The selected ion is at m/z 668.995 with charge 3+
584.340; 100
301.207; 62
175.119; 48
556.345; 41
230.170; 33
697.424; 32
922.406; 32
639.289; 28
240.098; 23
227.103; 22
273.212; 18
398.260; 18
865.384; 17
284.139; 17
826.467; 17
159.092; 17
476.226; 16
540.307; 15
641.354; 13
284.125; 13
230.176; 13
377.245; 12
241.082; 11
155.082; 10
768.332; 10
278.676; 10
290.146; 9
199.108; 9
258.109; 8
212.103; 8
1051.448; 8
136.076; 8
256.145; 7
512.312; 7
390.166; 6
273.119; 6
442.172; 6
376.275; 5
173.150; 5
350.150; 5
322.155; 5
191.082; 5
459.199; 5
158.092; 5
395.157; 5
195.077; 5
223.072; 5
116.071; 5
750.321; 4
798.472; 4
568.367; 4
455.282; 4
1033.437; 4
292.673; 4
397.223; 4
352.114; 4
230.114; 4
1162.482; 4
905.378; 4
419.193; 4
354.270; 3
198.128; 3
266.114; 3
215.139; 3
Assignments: imm. Y at 136.076, int(GP) at 155.082, y1-NH3 at 158.092, imm. W at 159.092, y1 at 175.119, int(PE-CO) at 199.108, int(PE) at 227.103, int(EQ-CO) at 230.114, tag ion at 230.170, int(EQ-H2O) at 240.098, int(PW-CO) at 256.145, int(EQ) at 258.109, int(EGP-H2O) at 266.114, y2-NH3 at 273.119, a1 at 273.212, int(EGP) at 284.125, int(PW) at 284.139, y2 at 290.146, b1 at 301.207, int(YW-CO) at 322.155, int(YW) at 350.150, int(PEY) at 390.166, int(PWI) at 397.223, b2 at 398.260, y3-NH3 at 459.199, y3 at 476.226, a3 at 556.345, b3 at 584.340, y4 at 639.289, b4 at 697.424, y5-H2O at 750.321, y5 at 768.332, a5 at 798.472, b5 at 826.467, y6 at 865.384, y7-NH3 at 905.378, y7 at 922.406, y8-H2O at 1033.437, y8 at 1051.448, y9-NH3 at 1162.482
Assignment: [TMT6plex]-APWIEQEGPEYWDR, probability 99%
Theoretical neutral mass: 2003.9580 Da
Share of listed intensity explained: 81%
Bonds covered: 13 of 13
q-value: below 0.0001
Organism: Homo sapiens
Measured neutral mass: 2003.963 Da
Residues whose order the peaks leave open: none

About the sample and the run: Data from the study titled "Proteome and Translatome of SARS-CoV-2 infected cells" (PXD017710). The origin of the sample is Homo sapiens. Sample details: run type: fraction series; material: cells; fraction: 3. Digest: trypsin. Data were collected with HCD fragmentation on Q Exactive HF.